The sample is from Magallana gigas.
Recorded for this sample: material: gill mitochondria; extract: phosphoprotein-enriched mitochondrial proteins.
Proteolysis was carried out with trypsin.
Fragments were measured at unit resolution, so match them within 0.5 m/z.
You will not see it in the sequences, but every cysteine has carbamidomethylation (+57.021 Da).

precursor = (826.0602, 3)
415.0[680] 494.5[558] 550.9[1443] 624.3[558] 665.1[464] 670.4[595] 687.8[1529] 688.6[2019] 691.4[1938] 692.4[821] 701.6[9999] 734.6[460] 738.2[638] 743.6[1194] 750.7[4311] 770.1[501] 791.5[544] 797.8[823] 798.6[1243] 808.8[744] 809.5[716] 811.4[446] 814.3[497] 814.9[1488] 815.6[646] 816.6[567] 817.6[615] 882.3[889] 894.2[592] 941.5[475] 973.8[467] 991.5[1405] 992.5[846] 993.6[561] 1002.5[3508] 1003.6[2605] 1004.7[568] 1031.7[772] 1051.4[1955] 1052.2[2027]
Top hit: NANDVRPDFTQNLYHGCISVR
Assignment confidence: highly likely
Monoisotopic mass: 2475.1713 Da | Error: -5.1 ppm | Intensity explained: 18% | Precursor neutral mass: 2475.159 Da | Order taken from the database: N1-D4, V5-R6, P7-D8, F9-L13, Y14-H15, G16-R21
Peak assignments:
415.0[680](?) 494.5[558](?) 550.9[1443](?) 624.3[558](?) 665.1[464](?) 670.4[595](b(6)) 687.8[1529](?) 688.6[2019](?) 691.4[1938](y(6)) 692.4[821](y(6) M+1) 701.6[9999](?) 734.6[460](?) 738.2[638](?) 743.6[1194](b(13) 2+) 750.7[4311](?) 770.1[501](?) 791.5[544](?) 797.8[823](y(13) 2+) 798.6[1243](?) 808.8[744](?) 809.5[716](?) 811.4[446](y(7)-NH3) 814.3[497](?) 814.9[1488](?) 815.6[646](?) 816.6[567](?) 817.6[615](?) 882.3[889](b(8)) 894.2[592](?) 941.5[475](?) 973.8[467](?) 991.5[1405](y(8)) 992.5[846](y(8) M+1) 993.6[561](?) 1002.5[3508](?) 1003.6[2605](?) 1004.7[568](?) 1031.7[772](y(17) 2+) 1051.4[1955](?) 1052.2[2027](?)